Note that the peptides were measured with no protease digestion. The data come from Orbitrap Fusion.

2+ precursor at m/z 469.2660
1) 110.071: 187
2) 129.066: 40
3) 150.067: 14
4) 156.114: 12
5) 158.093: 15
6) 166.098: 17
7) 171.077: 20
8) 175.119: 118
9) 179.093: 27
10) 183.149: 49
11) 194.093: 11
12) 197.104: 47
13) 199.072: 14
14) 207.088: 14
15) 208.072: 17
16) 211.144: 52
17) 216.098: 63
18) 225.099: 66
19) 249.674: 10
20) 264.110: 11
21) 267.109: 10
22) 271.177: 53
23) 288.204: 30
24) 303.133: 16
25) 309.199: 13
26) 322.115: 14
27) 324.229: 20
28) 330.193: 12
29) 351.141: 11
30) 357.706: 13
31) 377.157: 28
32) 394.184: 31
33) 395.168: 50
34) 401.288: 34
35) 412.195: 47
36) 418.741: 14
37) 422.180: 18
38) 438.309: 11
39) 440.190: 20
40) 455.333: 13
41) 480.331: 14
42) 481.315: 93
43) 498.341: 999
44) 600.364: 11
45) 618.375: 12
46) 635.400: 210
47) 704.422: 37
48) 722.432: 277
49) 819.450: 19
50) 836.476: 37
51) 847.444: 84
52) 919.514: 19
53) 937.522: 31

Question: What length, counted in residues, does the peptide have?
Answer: It contains 8 residues.

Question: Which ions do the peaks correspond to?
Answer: 498.341 y4, 722.432 y6, 635.400 y5, 110.071 imm. H, 175.119 y1, 481.315 y4-NH3, 225.099 int(SH), 216.098 b2, 271.177 y2-NH3, 211.144 int(PI), 183.149 int(PI-CO), 197.104 int(SH-CO), 412.195 a4, 836.476 y7, 704.422 y6-H2O, 401.288 y3, 937.522 prec, 288.204 y2, 440.190 b4, 324.229 int(PIL), 819.450 y7-NH3, 422.180 b4-H2O, 303.133 b3, 158.093 y1-NH3, 418.741 y7(2+), 207.088 int(SH-H2O), 480.331 y4-H2O, 199.072 b2-NH3, 618.375 y5-NH3, 249.674 y4(2+)

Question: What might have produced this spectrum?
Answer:
#1 TNSHPILR - very high

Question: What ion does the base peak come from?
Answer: m/z: 498.341 | Ion: y4 | Description: the last 4 residues (PILR), charge 1+